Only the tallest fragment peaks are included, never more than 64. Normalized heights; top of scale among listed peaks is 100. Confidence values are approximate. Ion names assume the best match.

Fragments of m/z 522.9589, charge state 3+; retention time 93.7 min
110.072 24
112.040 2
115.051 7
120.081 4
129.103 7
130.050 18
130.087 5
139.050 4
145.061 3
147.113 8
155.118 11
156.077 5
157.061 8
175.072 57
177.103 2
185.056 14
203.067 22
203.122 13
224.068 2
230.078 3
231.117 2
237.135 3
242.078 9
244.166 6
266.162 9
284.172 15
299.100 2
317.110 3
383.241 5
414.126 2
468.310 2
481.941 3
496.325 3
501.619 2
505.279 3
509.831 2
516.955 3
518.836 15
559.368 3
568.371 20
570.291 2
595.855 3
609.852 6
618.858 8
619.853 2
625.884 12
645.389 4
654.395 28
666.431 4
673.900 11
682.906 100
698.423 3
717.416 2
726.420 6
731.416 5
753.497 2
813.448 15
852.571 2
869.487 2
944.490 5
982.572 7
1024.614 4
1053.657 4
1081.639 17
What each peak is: {"110.072": "imm. H", "115.051": "GG internal", "129.103": "y1-H2O", "130.087": "y1-NH3", "145.061": "SG internal", "147.113": "y1", "175.072": "a2", "185.056": "b2-H2O", "203.067": "b2", "230.078": "GGD internal", "237.135": "VH internal", "242.078": "b3-H2O", "266.162": "y2-H2O", "284.172": "y2", "299.100": "b4-H2O", "317.110": "b4", "383.241": "y3", "414.126": "b5-H2O", "468.310": "y8^2+", "496.325": "y4", "509.831": "y9-H2O^2+", "516.955": "precursor-H2O^3+", "518.836": "y9^2+", "559.368": "y10-H2O^2+", "568.371": "y10^2+", "625.884": "y11^2+", "645.389": "y12-H2O^2+", "654.395": "y12^2+", "666.431": "y6", "673.900": "y13-H2O^2+", "682.906": "y13^2+", "717.416": "y14-H2O^2+", "726.420": "y14^2+"}
Sequence: DSGGDVTRIGLIVHK
ID confidence: 0.99
PTMs: none
Monoisotopic mass: 1565.8526 Da
Mass error: +1.5 ppm
Backbone bonds with an ion: 12 of 14
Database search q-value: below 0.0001
Source protein: 4-hydroxy-2-oxoglutarate aldolase, mitochondrial (Hoga1, Q9DCU9)
Location: 191-205
Measured neutral mass: 1565.855 Da
Stretches of unproven order: R8-I9, G10-L11

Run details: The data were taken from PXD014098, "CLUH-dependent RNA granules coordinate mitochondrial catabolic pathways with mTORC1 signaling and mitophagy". Sample from Mus musculus. Sample conditions: material: primary hepatocytes; genotype: liver-specific Cluh knockout. Digested with trypsin. These are HCD spectra acquired on Q Exactive.